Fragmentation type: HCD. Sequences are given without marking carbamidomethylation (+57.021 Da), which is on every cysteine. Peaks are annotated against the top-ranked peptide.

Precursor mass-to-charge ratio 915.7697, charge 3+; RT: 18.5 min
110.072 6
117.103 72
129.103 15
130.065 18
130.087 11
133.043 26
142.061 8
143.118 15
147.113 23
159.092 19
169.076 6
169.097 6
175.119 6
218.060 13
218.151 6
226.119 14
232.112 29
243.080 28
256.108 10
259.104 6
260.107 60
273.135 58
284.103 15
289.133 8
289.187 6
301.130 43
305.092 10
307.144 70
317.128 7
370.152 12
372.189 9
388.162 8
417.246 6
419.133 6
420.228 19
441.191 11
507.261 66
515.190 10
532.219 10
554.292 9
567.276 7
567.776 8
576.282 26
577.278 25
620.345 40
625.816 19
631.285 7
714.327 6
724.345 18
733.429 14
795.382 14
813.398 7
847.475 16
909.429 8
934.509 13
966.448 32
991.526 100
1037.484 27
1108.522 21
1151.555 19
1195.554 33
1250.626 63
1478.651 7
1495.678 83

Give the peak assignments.
147.113 y1, 218.151 y2, 289.187 y3, 417.246 y4, 577.278 y5, 724.345 y6, 795.382 y7, 909.429 y8, 966.448 y9, 1037.484 y10, 1108.522 y11, 1195.554 y12, 1495.678 y14, 129.103 y1-H2O, 130.087 y1-NH3, 1478.651 y14-NH3, 317.128 int. ANM, 370.152 int. NWS-H2O, 388.162 int. NWS, 133.043 imm(C(cam)), 159.092 imm(W)

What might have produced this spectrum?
{"TRAANMFKMAKNWSAAGNAFCQAAK": "highly likely"}

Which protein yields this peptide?
Beta-soluble NSF attachment protein (NAPB, Q9H115), residues 46 to 70.